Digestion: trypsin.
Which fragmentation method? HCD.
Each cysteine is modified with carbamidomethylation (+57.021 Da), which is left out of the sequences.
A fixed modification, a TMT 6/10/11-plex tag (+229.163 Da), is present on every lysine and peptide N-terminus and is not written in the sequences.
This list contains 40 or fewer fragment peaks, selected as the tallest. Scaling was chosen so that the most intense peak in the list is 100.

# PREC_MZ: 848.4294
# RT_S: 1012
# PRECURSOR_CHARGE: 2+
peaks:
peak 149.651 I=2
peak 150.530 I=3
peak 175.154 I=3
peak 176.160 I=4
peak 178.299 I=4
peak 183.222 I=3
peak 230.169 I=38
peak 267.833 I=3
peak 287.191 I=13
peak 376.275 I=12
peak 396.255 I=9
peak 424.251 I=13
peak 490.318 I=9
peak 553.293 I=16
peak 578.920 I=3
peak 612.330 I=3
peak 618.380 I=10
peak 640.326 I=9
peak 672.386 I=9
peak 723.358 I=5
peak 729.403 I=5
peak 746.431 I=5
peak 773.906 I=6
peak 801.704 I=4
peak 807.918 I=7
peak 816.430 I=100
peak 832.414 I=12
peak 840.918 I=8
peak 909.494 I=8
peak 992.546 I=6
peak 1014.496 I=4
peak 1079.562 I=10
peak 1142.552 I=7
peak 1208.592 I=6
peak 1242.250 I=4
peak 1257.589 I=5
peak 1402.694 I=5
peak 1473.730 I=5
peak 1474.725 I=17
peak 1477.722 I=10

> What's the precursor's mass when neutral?
Evaluating 2 × (m/z − 1.00728) gives 1694.844 Da.

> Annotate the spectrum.
y1+ +K 376.275
y2+ +N 490.318
y3+ +Q 618.380
y4+ +Q 746.431
y5+ +Y 909.494
b1+ +G 287.191
b2+ +H 424.251
b3+ +E 553.293
b4+ +S 640.326
y4-NH3+ 729.403
y7-CH4SO+ 1079.562
b5-CH4SO+ 723.358
a2+ 396.255
a4+ 612.330
parent-CH4SO++ 816.430
intact tag 230.169

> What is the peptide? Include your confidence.
1. GHESM(+15.99)YQQNK [0.99]

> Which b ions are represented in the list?
b1, b2, b3 and b4.

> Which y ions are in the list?
y1, y2, y3, y4 and y5.

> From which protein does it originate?
Phospholipid phosphatase-related protein type 3 (Plppr3, Q7TPB0, Mus musculus), residues 308 to 317.